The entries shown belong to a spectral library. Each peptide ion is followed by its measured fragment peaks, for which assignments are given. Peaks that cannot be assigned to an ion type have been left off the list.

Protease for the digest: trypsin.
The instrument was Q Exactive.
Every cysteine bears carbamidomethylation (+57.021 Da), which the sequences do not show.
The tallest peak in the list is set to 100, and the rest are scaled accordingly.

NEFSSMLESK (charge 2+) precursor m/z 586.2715
[
    102.0557 → 56 (imm(E))
    104.0534 → 24 (imm(M))
    120.0815 → 100 (imm(F))
    129.1027 → 29 (y1-H2O)
    130.0864 → 13 (y1-NH3)
    147.1133 → 22 (y1)
    191.0852 → 5 (internal SM-CO)
    216.0985 → 88 (a2)
    217.1368 → 10 (internal ML-CO)
    219.0799 → 11 (internal SM)
    226.0828 → 34 (b2-H2O)
    234.1454 → 61 (y2)
    235.1081 → 6 (internal FS)
    243.1346 → 11 (internal LE)
    244.0935 → 43 (b2)
    245.1318 → 8 (internal ML)
    288.1025 → 21 (internal SSM-H2O)
    304.1301 → 18 (internal FSS-H2O)
    306.1129 → 14 (internal SSM)
    322.1409 → 10 (internal FSS)
    332.1650 → 4 (internal SML)
    345.1786 → 41 (y3-H2O)
    363.1884 → 17 (y3)
    374.1348 → 6 (b3-NH3)
    391.1612 → 10 (b3)
    419.1954 → 9 (internal SSML)
    476.2728 → 24 (y4)
    607.3131 → 16 (y5)
    694.3406 → 21 (y6)
    763.3631 → 7 (y7-H2O)
    781.3787 → 49 (y7)
    928.4547 → 15 (y8)
]
Chance of being right: 0.99

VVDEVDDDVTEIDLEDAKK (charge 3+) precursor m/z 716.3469
[
    102.0555 → 13 (imm(E))
    129.1024 → 70 (y1-H2O)
    130.0864 → 11 (y1-NH3)
    147.1126 → 22 (y1)
    171.1491 → 100 (a2)
    199.1446 → 22 (b2)
    275.2078 → 8 (y2)
    314.1715 → 14 (b3)
    330.1301 → 5 (internal VDD)
    344.1462 → 19 (internal VDE)
    346.0884 → 21 (internal DDD)
    346.2438 → 12 (y3)
    358.1602 → 5 (internal EID)
    443.2079 → 4 (b4)
    445.1530 → 16 (internal VDDD)
    461.2719 → 13 (y4)
    590.3111 → 6 (y5)
    703.3971 → 17 (y6)
    818.4270 → 20 (y7)
    931.5042 → 16 (y8)
    1060.5454 → 16 (y9)
    1161.6062 → 26 (y10)
    1260.6776 → 4 (y11)
]
Chance of being right: 0.99

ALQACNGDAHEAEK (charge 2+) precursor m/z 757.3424
[
    110.0721 → 25 (imm(H))
    129.1028 → 13 (y1-H2O)
    130.0867 → 11 (y1-NH3)
    133.0431 → 19 (imm(C(cam)))
    147.1133 → 22 (y1)
    157.1342 → 100 (a2)
    172.1081 → 16 (internal QA-CO)
    185.1291 → 36 (b2)
    200.1035 → 17 (internal QA)
    209.1036 → 3 (internal AH)
    242.1503 → 11 (internal LQ)
    249.0988 → 4 (internal HE-H2O)
    258.1450 → 6 (y2-H2O)
    267.1092 → 7 (internal HE)
    276.1567 → 3 (y2)
    313.1868 → 41 (b3)
    320.1343 → 5 (internal AHE-H2O)
    338.1463 → 7 (internal AHE)
    347.1935 → 21 (y3)
    360.1356 → 4 (internal QAC)
    384.2252 → 9 (b4)
    458.2222 → 4 (y4-H2O)
    467.1930 → 4 (internal HEAE)
    476.2355 → 12 (y4)
    613.2898 → 20 (y5)
    656.7704 → 6 (y12-NH3++)
    684.3334 → 25 (y6)
    856.3729 → 7 (y8)
    970.4199 → 14 (y9)
    1130.4507 → 30 (y10)
    1201.4932 → 41 (y11)
]
Chance of being right: 0.99

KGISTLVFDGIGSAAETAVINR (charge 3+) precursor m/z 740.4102
[
    120.0815 → 77 (imm(F))
    143.1183 → 19 (internal GI-CO)
    158.0927 → 13 (y1-NH3)
    171.1126 → 12 (internal GI)
    173.0920 → 12 (internal TA)
    173.1287 → 11 (internal IS-CO)
    175.1194 → 40 (y1)
    201.0873 → 13 (internal AE)
    201.1238 → 6 (internal IS)
    263.1038 → 14 (internal FD)
    272.1338 → 16 (y2-NH3)
    289.1619 → 16 (y2)
    299.2077 → 7 (b3)
    320.1249 → 12 (internal FDG)
    385.2184 → 6 (y3-NH3)
    402.2456 → 34 (y3)
    501.3170 → 35 (y4)
    572.3541 → 46 (y5)
    600.3715 → 16 (b6)
    673.4014 → 83 (y6)
    699.4424 → 51 (b7)
    784.4282 → 7 (y7-H2O)
    785.4092 → 5 (y7-NH3)
    802.4448 → 69 (y7)
    873.4813 → 87 (y8)
    944.5151 → 26 (y9)
    1018.5607 → 100 (b10)
    1031.5416 → 9 (y10)
    1071.5502 → 5 (y11-NH3)
    1088.5708 → 52 (y11)
    1114.6228 → 5 (b11-NH3)
    1131.6384 → 7 (b11)
]
Chance of being right: 0.99